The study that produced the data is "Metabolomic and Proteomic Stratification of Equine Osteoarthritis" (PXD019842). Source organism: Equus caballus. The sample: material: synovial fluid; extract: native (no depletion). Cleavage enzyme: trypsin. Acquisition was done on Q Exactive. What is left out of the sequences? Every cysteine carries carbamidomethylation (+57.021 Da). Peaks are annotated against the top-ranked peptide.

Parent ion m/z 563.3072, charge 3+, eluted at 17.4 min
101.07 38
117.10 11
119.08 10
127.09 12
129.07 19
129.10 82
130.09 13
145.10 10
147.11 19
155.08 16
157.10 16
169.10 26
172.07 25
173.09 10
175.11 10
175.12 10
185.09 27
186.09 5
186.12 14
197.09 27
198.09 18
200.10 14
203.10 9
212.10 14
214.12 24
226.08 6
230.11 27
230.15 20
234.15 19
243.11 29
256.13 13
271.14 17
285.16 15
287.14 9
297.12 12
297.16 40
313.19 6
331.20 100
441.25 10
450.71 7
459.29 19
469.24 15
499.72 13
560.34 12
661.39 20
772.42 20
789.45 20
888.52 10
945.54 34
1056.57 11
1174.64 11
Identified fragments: 147.11 = y1; 234.15 = y2; 331.20 = y3; 459.29 = y4; 230.15 = y4++; 560.34 = y5; 661.39 = y6; 789.45 = y7; 888.52 = y8; 945.54 = y9; 1174.64 = y11; 214.12 = b2; 271.14 = b3; 129.10 = y1-H2O; 130.09 = y1-NH3; 313.19 = y3-H2O; 157.10 = y3-H2O++; 772.42 = y7-NH3; 1056.57 = y10-NH3; 197.09 = b2-NH3; 186.12 = a2; 129.07 = int(GA); 145.10 = int(AT-CO); 155.08 = int(AT-H2O); 172.07 = int(NG); 173.09 = int(AT); 175.11 = int(TT-CO); 185.09 = int(PS); 186.09 = int(QG); 200.10 = int(GAA); 203.10 = int(TT); 212.10 = int(TQ-H2O); 230.11 = int(TQ); 243.11 = int(NGA); 285.16 = int(QGV); 287.14 = int(TQG); 101.07 = Q immonium
Shortlist:
* VNGAATTQGVQTTKPSK (very high)
Mods: none | Chemical formula: C70H122N22O26 | Calculated monoisotopic mass: 1686.8901 Da | Precursor mass error: +5.7 ppm | Explained intensity: 80% | Protein match: Immmunoglobulin lambda light chain variable region (IGL, A0A0A1E6M0) | Location: 175-191 | Measured neutral mass: 1686.900 Da